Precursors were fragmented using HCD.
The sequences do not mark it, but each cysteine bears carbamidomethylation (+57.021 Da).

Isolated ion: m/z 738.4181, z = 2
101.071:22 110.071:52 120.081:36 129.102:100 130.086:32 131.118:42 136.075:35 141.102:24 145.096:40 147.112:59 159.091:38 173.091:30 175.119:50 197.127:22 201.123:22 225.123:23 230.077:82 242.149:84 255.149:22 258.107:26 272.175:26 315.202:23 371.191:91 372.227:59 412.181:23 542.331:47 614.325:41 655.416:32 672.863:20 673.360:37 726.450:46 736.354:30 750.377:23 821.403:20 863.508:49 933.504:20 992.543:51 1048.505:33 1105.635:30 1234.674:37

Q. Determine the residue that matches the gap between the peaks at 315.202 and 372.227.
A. The peaks are 57.025 apart, matching glycine (G) with residue mass 57.021.

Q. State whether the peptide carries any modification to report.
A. No, nothing to report.

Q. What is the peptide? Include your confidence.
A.
1) IQEIEHALGLGPAK, probability 90%

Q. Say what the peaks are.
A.
101.07 Imm-Q
110.07 Imm-H
129.10 y1-H2O
130.09 y1-NH3
147.11 y1
201.12 y2-NH3
225.12 b2-NH3
242.15 b2
258.11 internal-QE
315.20 y3
371.19 b3
372.23 y4
542.33 y6
655.42 y7
672.86 y13-H2O(2+)
673.36 y13-NH3(2+)
726.45 y8
750.38 b6
863.51 y9
992.54 y10
1105.64 y11
1234.67 y12

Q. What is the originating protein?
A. Exocyst complex component 4 (EXOC4, Q96A65), residues 507 to 520.

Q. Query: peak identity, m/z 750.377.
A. At m/z 750.377: b6, corresponding to the first 6 residues (IQEIEH), charge 1+.

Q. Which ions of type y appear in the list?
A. y1, y3, y4, y6, y7, y8, y9, y10, y11 and y12.